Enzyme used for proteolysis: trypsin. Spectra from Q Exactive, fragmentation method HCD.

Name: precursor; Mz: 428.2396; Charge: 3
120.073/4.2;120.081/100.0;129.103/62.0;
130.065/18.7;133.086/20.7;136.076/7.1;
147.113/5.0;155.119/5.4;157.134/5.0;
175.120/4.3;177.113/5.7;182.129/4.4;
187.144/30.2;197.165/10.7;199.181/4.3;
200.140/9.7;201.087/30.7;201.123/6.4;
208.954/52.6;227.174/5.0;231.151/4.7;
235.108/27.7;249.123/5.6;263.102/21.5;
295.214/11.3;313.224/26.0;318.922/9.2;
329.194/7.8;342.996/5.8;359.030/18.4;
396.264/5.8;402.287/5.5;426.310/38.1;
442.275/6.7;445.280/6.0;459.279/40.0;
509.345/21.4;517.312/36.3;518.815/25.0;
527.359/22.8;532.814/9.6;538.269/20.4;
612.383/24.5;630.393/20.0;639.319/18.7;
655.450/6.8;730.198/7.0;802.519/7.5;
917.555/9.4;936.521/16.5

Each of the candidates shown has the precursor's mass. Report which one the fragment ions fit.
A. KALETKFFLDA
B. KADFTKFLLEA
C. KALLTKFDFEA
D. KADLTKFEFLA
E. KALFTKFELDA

The answer is C, KALLTKFDFEA. Matched fragment ions of the b and y series: 2 for A, 2 for B, 9 for C, 1 for D and 2 for E.

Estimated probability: 0.99
Explained peaks: imm F at 120.081; b2-18 at 182.129; b2 at 200.140; y2-18 at 201.087; b3-18 at 295.214; b3 at 313.224; b4 at 426.310; b8^2 at 459.279; b5-18 at 509.345; b5 at 527.359; b9^2 at 532.814; KFDF internal at 538.269; b6 at 655.450; b7 at 802.519; b8 at 917.555